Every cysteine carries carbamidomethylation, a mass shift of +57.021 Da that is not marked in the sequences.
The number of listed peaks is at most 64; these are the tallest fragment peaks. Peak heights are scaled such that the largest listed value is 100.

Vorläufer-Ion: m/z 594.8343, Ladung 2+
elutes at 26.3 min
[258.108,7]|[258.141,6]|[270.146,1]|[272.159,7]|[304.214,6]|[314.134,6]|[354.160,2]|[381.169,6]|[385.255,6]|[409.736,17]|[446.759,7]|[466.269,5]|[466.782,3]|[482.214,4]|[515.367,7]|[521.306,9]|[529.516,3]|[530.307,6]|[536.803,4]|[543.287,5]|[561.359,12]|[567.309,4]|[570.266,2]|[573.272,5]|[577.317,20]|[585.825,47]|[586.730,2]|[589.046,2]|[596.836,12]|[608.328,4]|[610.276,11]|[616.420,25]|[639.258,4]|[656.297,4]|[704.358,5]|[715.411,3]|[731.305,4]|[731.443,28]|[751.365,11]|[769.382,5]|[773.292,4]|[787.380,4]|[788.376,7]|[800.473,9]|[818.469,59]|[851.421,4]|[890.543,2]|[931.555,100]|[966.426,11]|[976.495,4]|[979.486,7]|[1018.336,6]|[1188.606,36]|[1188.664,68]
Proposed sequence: EQLSDTLVKR
Confidence: high, 99%
Chemical formula: C50H89N15O18; Bond coverage: 7 of 9; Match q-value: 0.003; Source protein: Chaperone protein DnaK (dnaK, A5FGL1); Protein's organism: Flavobacterium johnsoniae; Measured neutral mass: 1187.654 Da; Cleavage: one end was not made by the enzyme
Interpreted peaks:
- 931.555: y8
- 818.469: y7
- 585.825: parent-H2O^2+
- 731.443: y6
- 616.420: y5
- 409.736: y7^2+
- 521.306: y9-H2O^2+
- 800.473: y7-H2O
- 515.367: y4
- 258.108: b2
- 385.255: y3-NH3
- 530.307: y9^2+
- 769.382: b7-H2O
- 656.297: b6-H2O
- 787.380: b7
- 354.160: b3-NH3

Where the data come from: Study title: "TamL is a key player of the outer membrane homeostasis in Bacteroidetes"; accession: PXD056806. The analysed material came from Flavobacterium johnsoniae. The enzyme used for digestion was trypsin. Acquisition instrument: timsTOF Pro.